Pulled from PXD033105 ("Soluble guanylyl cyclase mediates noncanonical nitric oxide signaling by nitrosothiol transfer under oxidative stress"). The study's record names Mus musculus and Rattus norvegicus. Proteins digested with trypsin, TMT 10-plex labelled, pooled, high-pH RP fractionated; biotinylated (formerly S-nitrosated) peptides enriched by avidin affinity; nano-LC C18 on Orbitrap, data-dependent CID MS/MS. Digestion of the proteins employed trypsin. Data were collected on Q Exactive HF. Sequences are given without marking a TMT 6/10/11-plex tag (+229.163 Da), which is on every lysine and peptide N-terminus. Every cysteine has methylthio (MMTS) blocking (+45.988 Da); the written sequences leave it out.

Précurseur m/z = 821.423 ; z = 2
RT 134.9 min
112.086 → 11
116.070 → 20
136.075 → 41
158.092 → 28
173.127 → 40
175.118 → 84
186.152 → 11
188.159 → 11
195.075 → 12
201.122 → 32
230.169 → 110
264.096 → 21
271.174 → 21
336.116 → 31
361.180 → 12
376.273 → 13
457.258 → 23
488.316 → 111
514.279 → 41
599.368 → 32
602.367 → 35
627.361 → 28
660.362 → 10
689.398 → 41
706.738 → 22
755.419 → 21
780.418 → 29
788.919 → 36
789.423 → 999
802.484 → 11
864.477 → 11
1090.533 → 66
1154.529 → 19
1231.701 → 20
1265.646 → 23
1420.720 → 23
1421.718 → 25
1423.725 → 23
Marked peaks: 789.423 -> precursor-CH4SO²⁺ | 488.316 -> y4 | 230.169 -> intact tag | 175.118 -> y1 | 1090.533 -> b9-CH4SO | 514.279 -> b4-CH4SO | 136.075 -> imm. Y | 627.361 -> b5-CH4SO | 158.092 -> y1-NH3 | 457.258 -> b3-CH4SO | 1265.646 -> y12 | 271.174 -> y2-NH3 | 755.419 -> b6-CH4SO | 1154.529 -> b9 | 112.086 -> imm. R-NH3 | 660.362 -> y6
Likeliest peptide: M(+15.99)GSGIQYGDISLR [90%]
Intensity explained: 76%; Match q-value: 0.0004; Order not shown by the fragments: G2-Y7, G8-D9, I10-L12